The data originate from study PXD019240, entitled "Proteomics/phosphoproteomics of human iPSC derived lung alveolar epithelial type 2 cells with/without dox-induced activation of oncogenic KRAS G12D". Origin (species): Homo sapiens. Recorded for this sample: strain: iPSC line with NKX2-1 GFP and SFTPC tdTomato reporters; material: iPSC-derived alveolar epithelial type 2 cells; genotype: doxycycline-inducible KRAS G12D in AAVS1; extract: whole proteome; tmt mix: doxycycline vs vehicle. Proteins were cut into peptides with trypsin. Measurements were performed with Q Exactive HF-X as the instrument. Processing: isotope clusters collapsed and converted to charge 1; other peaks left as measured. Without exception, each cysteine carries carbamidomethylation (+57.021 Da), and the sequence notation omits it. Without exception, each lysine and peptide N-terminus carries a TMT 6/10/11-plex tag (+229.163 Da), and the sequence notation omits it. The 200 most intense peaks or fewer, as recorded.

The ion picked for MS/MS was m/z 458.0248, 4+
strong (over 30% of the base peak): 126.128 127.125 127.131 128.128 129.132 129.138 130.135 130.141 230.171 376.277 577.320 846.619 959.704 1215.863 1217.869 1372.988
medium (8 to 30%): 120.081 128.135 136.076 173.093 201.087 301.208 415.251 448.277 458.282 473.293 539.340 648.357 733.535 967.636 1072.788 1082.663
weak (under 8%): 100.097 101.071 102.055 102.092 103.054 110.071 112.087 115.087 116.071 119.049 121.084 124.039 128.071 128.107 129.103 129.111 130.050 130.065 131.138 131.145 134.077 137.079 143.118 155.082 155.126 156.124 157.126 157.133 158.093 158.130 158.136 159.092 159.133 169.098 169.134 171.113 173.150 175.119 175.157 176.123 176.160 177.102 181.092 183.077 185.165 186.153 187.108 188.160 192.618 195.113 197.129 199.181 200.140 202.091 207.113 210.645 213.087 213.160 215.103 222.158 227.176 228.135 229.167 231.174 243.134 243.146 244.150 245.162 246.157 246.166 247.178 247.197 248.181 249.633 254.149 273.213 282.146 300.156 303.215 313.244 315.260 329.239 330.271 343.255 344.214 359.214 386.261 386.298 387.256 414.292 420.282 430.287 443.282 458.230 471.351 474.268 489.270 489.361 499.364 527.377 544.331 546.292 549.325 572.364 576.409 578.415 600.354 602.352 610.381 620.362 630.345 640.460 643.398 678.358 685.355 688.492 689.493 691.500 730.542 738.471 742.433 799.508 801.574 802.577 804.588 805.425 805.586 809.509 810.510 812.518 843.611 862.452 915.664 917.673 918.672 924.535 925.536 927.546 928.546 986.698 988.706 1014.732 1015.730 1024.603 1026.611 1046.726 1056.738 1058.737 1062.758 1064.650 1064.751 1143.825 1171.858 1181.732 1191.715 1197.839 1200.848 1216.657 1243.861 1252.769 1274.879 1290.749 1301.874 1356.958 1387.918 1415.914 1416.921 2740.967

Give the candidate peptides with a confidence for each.
AFEAVDKAYK 99%

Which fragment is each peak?
376.277 [y1]; 539.340 [y2]; 610.381 [y3]; 967.636 [y4]; 1082.663 [y5]; 1181.732 [y6]; 1252.769 [y7]; 301.208 [b1]; 448.277 [b2]; 577.320 [b3]; 648.357 [b4]; 862.452 [b6]; 1290.749 [b8]; 1064.650 [y5-H2O]; 630.345 [b4-H2O]; 273.213 [a1]; 420.282 [a2]; 549.325 [a3]; 620.362 [a4]; 282.146 [int EAV-H2O]; 300.156 [int EAV]; 544.331 [int DKA]; 572.364 [int VDK]; 643.398 [int AVDK]; 102.055 [imm. E]; 120.081 [imm. F]; 136.076 [imm. Y]; 230.171 [tag ion]; 126.128 [tag reporter]; 127.125 [tag reporter]; 127.131 [tag reporter]; 128.128 [tag reporter]; 128.135 [tag reporter]; 129.132 [tag reporter]; 129.138 [tag reporter]; 130.135 [tag reporter]; 130.141 [tag reporter]; 131.138 [tag reporter]; 131.145 [tag reporter]; 121.084 [imm. F isotope]; 137.079 [imm. Y isotope]; 231.174 [tag ion isotope]

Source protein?
DnaJ homolog subfamily C member 8 (DNAJC8, O75937), residues 99 to 108.